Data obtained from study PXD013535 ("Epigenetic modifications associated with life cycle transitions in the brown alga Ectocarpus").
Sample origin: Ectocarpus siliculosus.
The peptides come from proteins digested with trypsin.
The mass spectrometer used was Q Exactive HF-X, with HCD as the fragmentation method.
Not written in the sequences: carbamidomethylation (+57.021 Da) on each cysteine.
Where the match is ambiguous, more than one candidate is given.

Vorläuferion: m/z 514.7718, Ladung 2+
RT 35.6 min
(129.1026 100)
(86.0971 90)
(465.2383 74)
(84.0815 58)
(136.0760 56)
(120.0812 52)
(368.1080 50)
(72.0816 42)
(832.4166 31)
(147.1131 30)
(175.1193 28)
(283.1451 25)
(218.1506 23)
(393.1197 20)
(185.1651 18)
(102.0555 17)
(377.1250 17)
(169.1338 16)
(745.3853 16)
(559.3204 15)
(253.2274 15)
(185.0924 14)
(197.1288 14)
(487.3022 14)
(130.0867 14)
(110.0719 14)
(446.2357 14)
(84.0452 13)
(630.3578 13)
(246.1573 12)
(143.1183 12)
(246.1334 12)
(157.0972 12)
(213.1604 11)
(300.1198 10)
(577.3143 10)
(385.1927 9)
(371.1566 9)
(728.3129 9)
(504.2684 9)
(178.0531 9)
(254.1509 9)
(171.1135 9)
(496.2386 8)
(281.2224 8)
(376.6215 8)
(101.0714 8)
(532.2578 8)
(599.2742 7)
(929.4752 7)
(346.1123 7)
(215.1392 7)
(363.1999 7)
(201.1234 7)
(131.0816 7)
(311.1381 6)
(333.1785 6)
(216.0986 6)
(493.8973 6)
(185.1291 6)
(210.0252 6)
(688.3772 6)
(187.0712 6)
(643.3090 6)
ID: VPSDALAEAR
Certainty: confident, 99%
Mods: none | Calculated monoisotopic mass: 1027.5298 Da | Matched intensity: 36% | Bonds covered: 8 of 9 | Protein match: Uncharacterized protein (Esi_0052_0008, D8LP05) | Protein positions: 195-204 | Species: Ectocarpus siliculosus | Order taken from the database: A7-E8
Fragment annotation: 175.1193 = y1 +R, 246.1573 = y2 +A, 446.2357 = y4 +AE, 559.3204 = y5 +L, 630.3578 = y6 +A, 745.3853 = y7 +D, 832.4166 = y8 +S, 929.4752 = y9 +P, 465.2383 = y9^2, 197.1288 = b2 +VP, 169.1338 = a2, 300.1198 = int(PSD), 371.1566 = int(PSDA), 72.0816 = imm(V), 84.0452 = imm(E-18), 86.0971 = imm(L/I), 102.0555 = imm(E)